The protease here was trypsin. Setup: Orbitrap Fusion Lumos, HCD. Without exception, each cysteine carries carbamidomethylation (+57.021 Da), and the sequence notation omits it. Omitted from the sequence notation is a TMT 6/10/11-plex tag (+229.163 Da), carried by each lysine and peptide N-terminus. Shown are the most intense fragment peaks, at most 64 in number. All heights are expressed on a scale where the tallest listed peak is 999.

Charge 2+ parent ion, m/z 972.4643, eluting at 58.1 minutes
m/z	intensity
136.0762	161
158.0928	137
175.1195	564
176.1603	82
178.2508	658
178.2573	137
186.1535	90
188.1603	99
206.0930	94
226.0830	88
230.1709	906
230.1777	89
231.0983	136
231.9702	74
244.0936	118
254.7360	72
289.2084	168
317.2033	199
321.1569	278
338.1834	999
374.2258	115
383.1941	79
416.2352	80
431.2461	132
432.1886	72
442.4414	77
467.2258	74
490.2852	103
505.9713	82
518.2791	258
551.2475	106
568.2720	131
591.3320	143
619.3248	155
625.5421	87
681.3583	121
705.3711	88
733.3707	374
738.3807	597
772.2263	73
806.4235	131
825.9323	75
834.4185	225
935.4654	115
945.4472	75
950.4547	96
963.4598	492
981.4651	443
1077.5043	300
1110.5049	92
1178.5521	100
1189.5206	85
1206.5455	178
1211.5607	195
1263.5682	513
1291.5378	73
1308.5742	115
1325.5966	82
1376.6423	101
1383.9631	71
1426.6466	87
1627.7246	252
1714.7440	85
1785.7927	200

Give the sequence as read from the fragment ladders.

Precursor (2+) at m/z 972.4643: neutral mass 1942.914 Da.

y series, reading in from the C-terminus, initial value water plus a proton (19.018):
y1 175.1195: +156.1017 = R
y2 338.1834: +163.0639 = Y
y3 467.2258: +129.0424 = E
y4 568.2720: +101.0462 = T
y5 681.3583: +113.0863 = L/I
y6 738.3807: +57.0224 = G
y8 981.4651: +243.0844 = perhaps D + Q, or E + N, or G + W (order unknown)
y9 1110.5049: +129.0398 = E
y10 1211.5607: +101.0558 = T
y11 1325.5966: +114.0359 = N
y12 1426.6466: +101.0500 = T
y? 1627.7246: +201.0780 = perhaps N + S (order unknown)
MH+ - last y ion: 316.20 = S with the terminal +229.16

Take a proton (1.007) as the start and read the b series from the N-terminus:
b1 317.2033: +316.1960 = S with the terminal +229.16
b2 374.2258: +57.0225 = G
b3 431.2461: +57.0203 = G
b4 518.2791: +87.0330 = S
b5 619.3248: +101.0457 = T
b6 733.3707: +114.0459 = N
b7 834.4185: +101.0478 = T
b8 963.4598: +129.0413 = E
b9 1077.5043: +114.0445 = N
b10 1206.5455: +129.0412 = E
b11 1263.5682: +57.0227 = G
b12 1376.6423: +113.0741 = L/I

The matched peptide is SGGSTNTENEGITEYR, calculated mass 1942.907 Da. Note that the steps do not separate L from I.

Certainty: high, 99%
Peaks accounted for:
- imm. Y, 136.08
- y1-NH3, 158.09
- y1, 175.12
- int(EN-H2O), 226.08
- cleaved tag, 230.17
- int(TE), 231.10
- int(EN), 244.09
- a1, 289.21
- b1, 317.20
- y2-NH3, 321.16
- y2, 338.18
- b2, 374.23
- b3, 431.25
- y3, 467.23
- a4, 490.29
- b4, 518.28
- y4-NH3, 551.25
- y4, 568.27
- a5, 591.33
- b5, 619.32
- y5, 681.36
- a6, 705.37
- b6, 733.37
- y6, 738.38
- a7, 806.42
- b7, 834.42
- a8, 935.47
- b8-H2O, 945.45
- b8, 963.46
- y8, 981.47
- b9, 1077.50
- y9, 1110.50
- a10, 1178.55
- b10-NH3, 1189.52
- b10, 1206.55
- y10, 1211.56
- b11, 1263.57
- y11-NH3, 1308.57
- y11, 1325.60
- b12, 1376.64
- y12, 1426.65
- y15, 1627.72